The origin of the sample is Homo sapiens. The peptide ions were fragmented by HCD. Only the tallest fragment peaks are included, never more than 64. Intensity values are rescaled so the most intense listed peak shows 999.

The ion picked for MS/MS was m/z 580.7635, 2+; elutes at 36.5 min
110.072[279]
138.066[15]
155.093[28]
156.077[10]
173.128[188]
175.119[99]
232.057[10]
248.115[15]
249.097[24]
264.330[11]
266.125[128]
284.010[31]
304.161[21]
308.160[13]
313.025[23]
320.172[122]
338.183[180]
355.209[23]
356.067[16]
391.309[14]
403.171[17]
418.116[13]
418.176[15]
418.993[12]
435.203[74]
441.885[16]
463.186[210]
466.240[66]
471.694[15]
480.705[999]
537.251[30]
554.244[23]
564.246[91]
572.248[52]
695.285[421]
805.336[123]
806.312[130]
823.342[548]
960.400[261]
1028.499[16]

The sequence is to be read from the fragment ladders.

The precursor appears at m/z 580.7635 with charge 2+; its neutral mass is 1159.512 Da.

For the y series, read from the C-terminus and start from water plus a proton (19.018):
y1 175.119: +156.101 = R
y2 304.161: +129.042 = E
y3 435.203: +131.042 = M
y4 564.246: +129.043 = E
y5 695.285: +131.039 = M
y6 823.342: +128.057 = Q
y7 960.400: +137.058 = H
From: last y ion; to: whole peptide (MH+); difference: 200.12 = possibly L/I + S, or T + V (order not shown)

b ions, from the N-terminus, starting at a proton (1.007):
b(n) 338.183: +337.176 = an unread stretch
b(n) 466.240: +128.057 = Q

Reading, N- to C-terminus: (200.12 Da)HQMEMER (unresolved stretches are given as masses).

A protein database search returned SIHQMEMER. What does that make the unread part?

SI weighs 200.116, for the gap of 200.12.
Whole peptide: calculated 1159.511 Da, measured 1159.512.

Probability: 0.99
Fragment annotation:
m/z 110.072: Imm-H
m/z 173.128: a2
m/z 175.119: y1
m/z 266.125: int HQ
m/z 304.161: y2
m/z 320.172: b3-H2O
m/z 338.183: b3
m/z 403.171: y6-H2O²⁺
m/z 418.176: y3-NH3
m/z 435.203: y3
m/z 466.240: b4
m/z 480.705: y7²⁺
m/z 537.251: y8²⁺
m/z 564.246: y4
m/z 572.248: parent-NH3²⁺
m/z 695.285: y5
m/z 805.336: y6-H2O
m/z 806.312: y6-NH3
m/z 823.342: y6
m/z 960.400: y7